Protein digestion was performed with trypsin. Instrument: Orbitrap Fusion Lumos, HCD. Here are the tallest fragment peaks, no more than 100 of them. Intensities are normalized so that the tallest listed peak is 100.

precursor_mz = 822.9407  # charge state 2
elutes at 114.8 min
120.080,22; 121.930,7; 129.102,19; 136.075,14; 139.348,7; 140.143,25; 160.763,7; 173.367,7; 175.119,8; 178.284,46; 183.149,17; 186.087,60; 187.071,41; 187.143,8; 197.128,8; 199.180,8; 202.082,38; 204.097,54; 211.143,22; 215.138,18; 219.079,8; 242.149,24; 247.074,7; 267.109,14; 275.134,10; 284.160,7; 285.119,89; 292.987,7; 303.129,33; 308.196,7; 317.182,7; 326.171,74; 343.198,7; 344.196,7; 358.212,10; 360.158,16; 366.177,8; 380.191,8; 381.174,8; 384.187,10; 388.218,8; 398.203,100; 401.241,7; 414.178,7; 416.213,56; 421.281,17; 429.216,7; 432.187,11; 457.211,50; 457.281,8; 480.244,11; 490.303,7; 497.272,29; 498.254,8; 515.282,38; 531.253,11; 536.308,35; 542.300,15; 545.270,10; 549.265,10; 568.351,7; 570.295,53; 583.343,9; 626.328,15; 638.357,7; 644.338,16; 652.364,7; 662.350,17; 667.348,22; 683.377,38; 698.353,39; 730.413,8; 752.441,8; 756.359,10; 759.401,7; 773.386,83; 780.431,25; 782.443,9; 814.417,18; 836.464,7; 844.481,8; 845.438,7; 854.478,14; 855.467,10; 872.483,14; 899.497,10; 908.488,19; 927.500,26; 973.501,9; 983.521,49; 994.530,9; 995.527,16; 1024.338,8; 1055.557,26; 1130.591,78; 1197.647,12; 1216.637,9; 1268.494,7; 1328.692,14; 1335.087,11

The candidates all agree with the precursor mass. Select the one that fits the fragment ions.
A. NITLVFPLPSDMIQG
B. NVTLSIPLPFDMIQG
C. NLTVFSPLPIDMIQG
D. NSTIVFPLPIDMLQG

Best fit: D
The number of matched b and y ions is 4 for A, 6 for B, 9 for C and 14 for D.

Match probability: 0.99
Marked peaks:
398.203: b4-H2O
285.119: b3-H2O
773.386: y7
1130.591: y10
326.171: int. PID
186.087: y2-H2O
416.213: b4
204.097: y2
570.295: int. PIDML
457.211: int. PIDM
983.521: y9
187.071: y2-NH3
698.353: int. PIDMLQ
202.082: b2
515.282: b5
536.308: int. PLPID
303.129: b3
497.272: b5-H2O
242.149: int. LQ
120.080: imm. F
667.348: int. PLPIDM
211.143: int. PL
814.417: p-NH3²⁺
215.138: int. TI
421.281: int. PLPI
183.149: int. PL-CO
662.350: b6
644.338: b6-H2O
360.158: int. IDM
872.483: b8
854.478: b8-H2O
1328.692: b12
1197.647: b11
275.134: a3
855.467: b8-NH3
756.359: y7-NH3
358.212: int. FPL
187.143: int. TI-CO
219.079: int. DM-CO
457.281: int. IVFP
498.254: b5-NH3
197.128: int. TI-H2O
388.218: a4
344.196: int. VFP
308.196: int. PLP
401.241: int. STIV
317.182: y3
759.401: b7
247.074: int. DM